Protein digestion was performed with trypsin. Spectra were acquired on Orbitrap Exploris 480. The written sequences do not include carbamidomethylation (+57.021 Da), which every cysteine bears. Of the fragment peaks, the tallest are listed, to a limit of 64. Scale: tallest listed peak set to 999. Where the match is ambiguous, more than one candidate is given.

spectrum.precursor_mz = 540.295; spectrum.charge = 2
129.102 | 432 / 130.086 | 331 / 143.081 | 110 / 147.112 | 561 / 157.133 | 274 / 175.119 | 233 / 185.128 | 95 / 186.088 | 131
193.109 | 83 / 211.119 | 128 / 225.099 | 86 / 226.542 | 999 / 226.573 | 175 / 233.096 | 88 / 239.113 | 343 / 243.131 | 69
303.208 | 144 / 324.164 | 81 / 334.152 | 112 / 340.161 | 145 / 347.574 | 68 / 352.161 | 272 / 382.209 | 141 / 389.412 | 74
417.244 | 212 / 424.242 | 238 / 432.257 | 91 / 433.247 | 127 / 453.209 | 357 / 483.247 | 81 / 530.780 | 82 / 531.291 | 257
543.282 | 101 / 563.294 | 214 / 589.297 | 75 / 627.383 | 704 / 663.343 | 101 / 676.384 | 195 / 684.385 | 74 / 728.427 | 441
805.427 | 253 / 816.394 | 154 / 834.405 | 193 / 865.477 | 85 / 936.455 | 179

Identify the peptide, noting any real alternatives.
[+42.0106]-ATHTPINGVK
Conf.: confident, 99%
Other possibilities: none close

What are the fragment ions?
ion	m/z
y6	627.383
y1	147.112
y7	728.427
y1-H2O	129.102
b4	453.209
internal TH	239.113
y1-NH3	130.086
b3	352.161
p-H2O^2+	531.291
y8-H2O^2+	424.242
y4	417.244
b8	834.405
b8-H2O	816.394
internal THT	340.161
internal PING	382.209
internal TH-CO	211.119
y8^2+	433.247
b3-H2O	334.152
b6	663.343
y8	865.477
a3	324.164

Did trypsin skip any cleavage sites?
Zero missed sites.